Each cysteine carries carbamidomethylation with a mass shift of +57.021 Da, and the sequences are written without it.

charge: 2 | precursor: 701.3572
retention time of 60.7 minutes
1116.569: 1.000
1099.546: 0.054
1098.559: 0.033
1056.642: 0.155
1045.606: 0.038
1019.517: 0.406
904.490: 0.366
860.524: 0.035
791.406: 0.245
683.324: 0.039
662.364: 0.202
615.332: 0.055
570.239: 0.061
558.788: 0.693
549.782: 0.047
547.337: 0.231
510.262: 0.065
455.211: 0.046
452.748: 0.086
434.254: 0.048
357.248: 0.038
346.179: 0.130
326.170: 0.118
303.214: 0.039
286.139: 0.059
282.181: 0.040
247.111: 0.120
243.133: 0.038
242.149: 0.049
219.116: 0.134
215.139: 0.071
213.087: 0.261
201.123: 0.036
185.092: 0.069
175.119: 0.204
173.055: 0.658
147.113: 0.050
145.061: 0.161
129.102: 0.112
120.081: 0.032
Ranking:
1. (carb)-ELPDLEDLMKR 99%
Elemental formula: C59H100N16O21S
Organism: Homo sapiens
Residues whose order the peaks leave open: none
Peak labels: 145.061 a1, 173.055 b1, 175.119 y1, 185.092 int(PD-CO), 213.087 int(PD), 215.139 int(LE-CO), 243.133 int(LE), 286.139 b2, 303.214 y2, 326.170 int(LPD), 434.254 y3, 452.748 y7²⁺, 455.211 int(PDLE), 510.262 y8²⁺, 547.337 y4, 549.782 y9-H2O²⁺, 558.788 y9²⁺, 570.239 int(PDLED), 615.332 y10²⁺, 662.364 y5, 683.324 int(PDLEDL), 791.406 y6, 904.490 y7, 1019.517 y8, 1098.559 y9-H2O, 1099.546 y9-NH3, 1116.569 y9
Probably mixed in: M(ox)VVPVAALFTPLK (2+, m/z 701.41): 147.113 y1, 247.111 b2, 346.179 b3, 357.248 y3, 860.524 y8, 1056.642 y10

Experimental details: Sample: Homo sapiens. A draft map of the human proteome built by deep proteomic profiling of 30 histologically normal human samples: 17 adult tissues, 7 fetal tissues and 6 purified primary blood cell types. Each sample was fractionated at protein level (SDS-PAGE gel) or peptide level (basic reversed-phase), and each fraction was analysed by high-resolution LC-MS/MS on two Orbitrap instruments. Protein digestion was performed with trypsin. Tandem mass spectra were obtained by HCD.